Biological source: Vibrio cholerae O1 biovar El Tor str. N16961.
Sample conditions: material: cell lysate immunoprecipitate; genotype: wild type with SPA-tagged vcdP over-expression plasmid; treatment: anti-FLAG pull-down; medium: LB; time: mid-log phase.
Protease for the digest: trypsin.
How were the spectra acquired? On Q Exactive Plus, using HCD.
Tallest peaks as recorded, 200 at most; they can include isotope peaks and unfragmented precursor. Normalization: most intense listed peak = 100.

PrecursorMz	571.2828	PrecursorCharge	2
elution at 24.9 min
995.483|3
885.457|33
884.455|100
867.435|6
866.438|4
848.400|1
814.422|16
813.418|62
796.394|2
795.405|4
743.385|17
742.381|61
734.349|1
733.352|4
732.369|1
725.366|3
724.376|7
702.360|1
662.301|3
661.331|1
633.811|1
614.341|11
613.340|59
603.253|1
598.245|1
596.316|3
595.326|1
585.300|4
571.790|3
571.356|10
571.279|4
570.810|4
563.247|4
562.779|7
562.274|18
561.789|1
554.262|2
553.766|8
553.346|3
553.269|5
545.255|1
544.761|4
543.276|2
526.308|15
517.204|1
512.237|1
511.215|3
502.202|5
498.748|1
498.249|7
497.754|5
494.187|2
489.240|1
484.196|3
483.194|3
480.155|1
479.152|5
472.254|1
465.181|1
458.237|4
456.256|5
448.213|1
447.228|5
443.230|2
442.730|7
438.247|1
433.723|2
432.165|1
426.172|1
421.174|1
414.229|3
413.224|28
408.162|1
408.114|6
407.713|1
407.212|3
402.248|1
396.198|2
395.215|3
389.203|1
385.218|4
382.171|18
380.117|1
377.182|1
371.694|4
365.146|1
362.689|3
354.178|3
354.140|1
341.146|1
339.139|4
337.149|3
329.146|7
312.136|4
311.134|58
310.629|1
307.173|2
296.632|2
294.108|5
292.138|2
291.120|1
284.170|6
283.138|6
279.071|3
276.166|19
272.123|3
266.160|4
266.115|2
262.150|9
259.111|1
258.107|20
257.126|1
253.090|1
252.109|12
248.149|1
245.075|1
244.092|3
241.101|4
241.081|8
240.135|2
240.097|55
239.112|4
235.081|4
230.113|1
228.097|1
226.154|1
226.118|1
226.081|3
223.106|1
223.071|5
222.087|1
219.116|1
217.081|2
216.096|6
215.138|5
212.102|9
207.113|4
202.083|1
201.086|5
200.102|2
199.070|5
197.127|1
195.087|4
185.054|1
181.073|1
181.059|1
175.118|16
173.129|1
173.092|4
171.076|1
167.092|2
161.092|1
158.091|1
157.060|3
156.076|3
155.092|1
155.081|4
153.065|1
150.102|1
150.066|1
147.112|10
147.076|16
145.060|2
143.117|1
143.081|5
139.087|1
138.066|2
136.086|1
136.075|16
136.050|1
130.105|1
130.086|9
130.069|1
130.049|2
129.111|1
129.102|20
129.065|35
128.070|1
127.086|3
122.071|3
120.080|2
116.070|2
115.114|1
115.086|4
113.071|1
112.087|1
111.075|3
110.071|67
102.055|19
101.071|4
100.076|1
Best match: EQAAESLHTR (0.99)
Elemental formula: C46H76N16O18
Intensity explained: 68%
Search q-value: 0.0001
Source protein: Glutathione-regulated potassium-efflux system protein KefB, putative (VC_0992, Q9KTB1)
Residues: 368-377
Organism: Vibrio cholerae
Neutral mass: 1140.551 Da
Fragment matches: 101.071 immonium Q | 102.055 a1 | 110.071 immonium H | 111.075 immonium H 13C | 112.087 immonium R-NH3 | 115.086 internal AA-CO | 129.111 immonium R | 143.081 internal AA | 158.091 y1-NH3 | 173.092 internal AE-CO | 175.118 y1 | 199.070 internal ES-H2O | 200.102 internal QA | 201.086 internal AE | 217.081 internal ES | 230.113 a2 | 239.112 internal HT | 240.097 b2-H2O | 241.081 b2-NH3 | 241.101 b2-H2O 13C | 258.107 b2 | 259.111 b2 13C | 272.123 internal AAE | 276.166 y2 | 307.173 y5 2+ | 311.134 b3-H2O | 312.136 b3-H2O 13C | 329.146 b3 | 362.689 y6-H2O 2+ | 371.694 y6 2+ | 382.171 b4-H2O | 395.215 y3-H2O | 396.198 y3-NH3 | 407.212 y7 2+ | 407.713 y7 2+ 13C | 413.224 y3 | 414.229 y3 13C | 433.723 y8-H2O 2+ | 442.730 y8 2+ | 443.230 y8 2+ 13C | 497.754 y9-H2O 2+ | 498.249 y9-NH3 2+ | 498.748 y9-NH3 2+ 13C | 511.215 b5-H2O | 526.308 y4 | 562.274 parent-H2O 2+ | 562.779 parent-H2O 2+ 13C | 571.279 parent 2+ | 595.326 y5-H2O | 596.316 y5-NH3 | 598.245 b6-H2O | 613.340 y5 | 614.341 y5 13C | 724.376 y6-H2O | 742.381 y6 | 743.385 y6 13C | 795.405 y7-H2O | 796.394 y7-NH3 | 813.418 y7 | 814.422 y7 13C | 866.438 y8-H2O | 867.435 y8-NH3 | 884.455 y8 | 885.457 y8 13C | 995.483 y9-NH3